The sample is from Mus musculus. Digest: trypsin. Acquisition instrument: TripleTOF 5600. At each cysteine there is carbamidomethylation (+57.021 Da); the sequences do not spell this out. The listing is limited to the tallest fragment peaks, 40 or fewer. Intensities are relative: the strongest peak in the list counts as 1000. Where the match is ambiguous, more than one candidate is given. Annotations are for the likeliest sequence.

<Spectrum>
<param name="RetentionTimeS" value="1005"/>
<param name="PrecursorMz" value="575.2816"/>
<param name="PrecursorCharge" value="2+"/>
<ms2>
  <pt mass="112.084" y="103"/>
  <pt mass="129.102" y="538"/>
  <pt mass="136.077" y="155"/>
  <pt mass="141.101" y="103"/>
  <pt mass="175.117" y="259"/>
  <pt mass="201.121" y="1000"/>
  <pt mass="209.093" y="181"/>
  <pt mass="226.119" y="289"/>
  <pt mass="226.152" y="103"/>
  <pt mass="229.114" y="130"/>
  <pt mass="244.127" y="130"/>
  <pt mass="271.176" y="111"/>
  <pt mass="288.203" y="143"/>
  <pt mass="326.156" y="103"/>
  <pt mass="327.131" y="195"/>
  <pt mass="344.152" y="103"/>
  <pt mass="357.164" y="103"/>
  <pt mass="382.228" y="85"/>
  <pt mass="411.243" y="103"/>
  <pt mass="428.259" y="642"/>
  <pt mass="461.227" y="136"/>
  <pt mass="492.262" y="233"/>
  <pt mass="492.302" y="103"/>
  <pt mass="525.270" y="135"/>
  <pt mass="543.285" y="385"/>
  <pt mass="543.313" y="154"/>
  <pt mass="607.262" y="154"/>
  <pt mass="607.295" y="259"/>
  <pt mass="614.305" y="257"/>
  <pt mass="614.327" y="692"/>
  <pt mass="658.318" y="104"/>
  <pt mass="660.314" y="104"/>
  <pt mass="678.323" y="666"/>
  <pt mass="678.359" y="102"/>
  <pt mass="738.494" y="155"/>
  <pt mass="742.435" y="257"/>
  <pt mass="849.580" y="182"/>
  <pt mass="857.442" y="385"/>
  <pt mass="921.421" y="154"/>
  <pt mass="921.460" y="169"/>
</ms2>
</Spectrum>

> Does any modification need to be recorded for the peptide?
Yes (oxidation on M8).

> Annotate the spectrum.
175.117 (y1 +R) | 288.203 (y2 +I) | 492.262 (y4 +GM[Oxidation]) | 607.295 (y5 +D) | 678.323 (y6 +A) | 921.460 (y8 +DK) | 461.227 (y8++) | 229.114 (b2 +DL) | 344.152 (b3 +D) | 543.285 (b5 +KA) | 271.176 (y2-NH3) | 614.327 (y6-CH4SO) | 660.314 (y6-H2O) | 525.270 (b5-H2O) | 201.121 (a2)

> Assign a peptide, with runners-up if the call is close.
DLDKADGM[Oxidation]IR
Match confidence: almost certain, 99%
Also possible: none close

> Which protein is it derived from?
Plectin (Plec, Q9QXS1), residues 589 to 598.